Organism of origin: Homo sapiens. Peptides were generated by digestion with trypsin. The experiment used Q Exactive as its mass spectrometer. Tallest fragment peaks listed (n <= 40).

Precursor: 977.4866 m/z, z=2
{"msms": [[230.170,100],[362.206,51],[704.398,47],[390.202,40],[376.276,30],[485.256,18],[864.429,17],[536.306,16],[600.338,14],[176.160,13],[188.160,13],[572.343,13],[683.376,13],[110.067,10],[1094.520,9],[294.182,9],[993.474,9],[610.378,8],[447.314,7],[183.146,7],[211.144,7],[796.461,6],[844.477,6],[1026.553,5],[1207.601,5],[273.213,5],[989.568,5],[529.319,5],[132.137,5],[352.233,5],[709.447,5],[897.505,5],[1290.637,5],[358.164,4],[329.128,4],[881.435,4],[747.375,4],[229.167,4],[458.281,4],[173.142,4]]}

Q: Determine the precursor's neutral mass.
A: That works out to 1952.959 Da: (m/z − 1.00728) × 2.

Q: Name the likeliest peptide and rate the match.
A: [TMT6plex]-C[Carbamidomethyl]PLM[Oxidation]LTEC[Carbamidomethyl]PAC[Carbamidomethyl]K[TMT6plex] (very high, 99%)

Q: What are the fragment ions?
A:
211.14  internal PL
230.17  cleaved tag
329.13  internal C[Carbamidomethyl]PA
362.21  a1
376.28  y1
390.20  b1
536.31  y2
572.34  a3
600.34  b3
683.38  b4-CH4SO
704.40  y4
747.38  b4
796.46  b5-CH4SO
864.43  y5
897.51  b6-CH4SO
993.47  y6
1026.55  b7-CH4SO
1094.52  y7
1207.60  y8
1290.64  y9-CH4SO

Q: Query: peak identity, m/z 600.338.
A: m/z 600.338 is assigned as b3, that is, the first 3 residues (CPL), charge 1+.

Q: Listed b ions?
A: b1, b3 and b4.